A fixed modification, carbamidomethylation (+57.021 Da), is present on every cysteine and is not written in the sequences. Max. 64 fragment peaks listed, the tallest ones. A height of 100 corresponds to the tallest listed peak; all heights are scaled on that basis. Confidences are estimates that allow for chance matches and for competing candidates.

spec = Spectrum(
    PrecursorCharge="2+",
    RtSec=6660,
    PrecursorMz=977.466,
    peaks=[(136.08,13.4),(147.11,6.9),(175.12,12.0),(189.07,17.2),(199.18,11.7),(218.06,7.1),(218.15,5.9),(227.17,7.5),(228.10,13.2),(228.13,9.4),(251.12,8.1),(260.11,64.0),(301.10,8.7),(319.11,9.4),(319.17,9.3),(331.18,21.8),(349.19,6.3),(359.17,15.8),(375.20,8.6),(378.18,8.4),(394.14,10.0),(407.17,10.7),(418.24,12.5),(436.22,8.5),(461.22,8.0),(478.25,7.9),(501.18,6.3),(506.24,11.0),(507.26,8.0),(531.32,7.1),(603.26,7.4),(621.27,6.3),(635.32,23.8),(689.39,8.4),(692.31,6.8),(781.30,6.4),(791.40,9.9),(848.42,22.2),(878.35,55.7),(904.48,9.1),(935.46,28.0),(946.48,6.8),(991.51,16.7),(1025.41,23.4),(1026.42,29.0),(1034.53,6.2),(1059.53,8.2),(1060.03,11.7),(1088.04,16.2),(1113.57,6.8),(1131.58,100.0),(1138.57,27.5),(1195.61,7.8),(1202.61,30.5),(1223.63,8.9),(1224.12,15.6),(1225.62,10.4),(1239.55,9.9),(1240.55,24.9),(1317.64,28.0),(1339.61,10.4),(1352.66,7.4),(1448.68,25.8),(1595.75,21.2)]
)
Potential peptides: {"MGAVFMDAPVSGGVGAASMAK": "very strong"}
Modified residues: none
Elemental formula: C83H136N22O26S3
Calculated mass: 1952.9158 Da
Intensity explained: 51%
Organism: Sparus aurata
Stretches of unproven order: M1-G2, G13-V14, G15-A16
Interpreted peaks: 147.11: y1, 189.07: b2, 218.15: y2, 228.13: int. GAV, 260.11: b3, 331.18: y3-H2O, 349.19: y3, 359.17: b4, 375.20: int. GAVF, 394.14: int. FMD, 436.22: y4, 478.25: a5, 506.24: b5, 507.26: y5, 635.32: y7, 791.40: y9, 848.42: y10, 935.46: y11, 1034.53: y12, 1113.57: y13-H2O, 1131.58: y13, 1202.61: y14, 1317.64: y15, 1448.68: y16, 1595.75: y17
Likely co-fragmented peptide: GCTMYVTLFPCNECAK, charge 2, m/z 975.91; its peaks: 218.06: b2, 319.11: b3, 378.18: y3, 621.27: y5, 781.30: y6, 878.35: y7, 1025.41: y8, 1239.55: y10

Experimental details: Species: Sparus aurata. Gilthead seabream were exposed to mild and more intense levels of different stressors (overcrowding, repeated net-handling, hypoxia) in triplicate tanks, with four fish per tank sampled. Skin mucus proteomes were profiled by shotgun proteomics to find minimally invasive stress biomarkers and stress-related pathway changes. Sample details: material: skin mucus; treatment: hypoxia. The enzyme used for digestion was trypsin. What were the spectra measured on? Q Exactive.